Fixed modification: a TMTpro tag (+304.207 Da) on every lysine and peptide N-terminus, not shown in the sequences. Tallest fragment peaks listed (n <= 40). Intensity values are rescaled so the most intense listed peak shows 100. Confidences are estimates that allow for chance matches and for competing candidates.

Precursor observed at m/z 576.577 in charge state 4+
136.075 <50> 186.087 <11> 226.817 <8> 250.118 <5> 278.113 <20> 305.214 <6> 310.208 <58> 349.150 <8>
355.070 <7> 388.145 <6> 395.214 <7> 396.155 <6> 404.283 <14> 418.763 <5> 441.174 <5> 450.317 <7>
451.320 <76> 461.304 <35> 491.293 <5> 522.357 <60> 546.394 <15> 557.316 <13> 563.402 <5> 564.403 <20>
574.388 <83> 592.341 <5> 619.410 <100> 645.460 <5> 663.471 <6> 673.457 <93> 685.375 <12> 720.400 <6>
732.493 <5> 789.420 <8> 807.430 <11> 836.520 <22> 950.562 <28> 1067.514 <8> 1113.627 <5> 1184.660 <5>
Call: VGIVYNYANASDLPAK
Assignment confidence: secure, 99%
Other contenders: none
PTMs: only the fixed ones; Chemical formula: C93[13C]14H169N21[15N]4O30; Explained intensity: 84%; Cleavages seen: 12 of 15; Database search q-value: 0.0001; Precursor neutral mass: 2302.279 Da; Residues whose order the peaks leave open: N9-D12
Identified fragments: 136.075 [Imm-Y] | 186.087 [int AN] | 250.118 [int YN-28] | 278.113 [int YN] | 305.214 [tag ion] | 310.208 [y3^2+] | 349.150 [int NYA] | 388.145 [int NASD] | 404.283 [b1] | 441.174 [int YNY] | 451.320 [y1] | 461.304 [b2] | 522.357 [y2] | 546.394 [a3] | 574.388 [b3] | 619.410 [y3] | 645.460 [a4] | 673.457 [b4] | 732.493 [y4] | 836.520 [b5] | 950.562 [b6] | 1113.627 [b7] | 1184.660 [b8]
Probable second peptide in the scan: WTQSMEVLK, charge 3, m/z 577.33; its peaks: 564.403 [y2] | 592.341 [b2] | 663.471 [y3] | 720.400 [b3] | 807.430 [b4] | 1067.514 [b6]

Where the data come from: Enzymatic digestion was performed using trypsin. For these measurements the instrument was Orbitrap Fusion Lumos.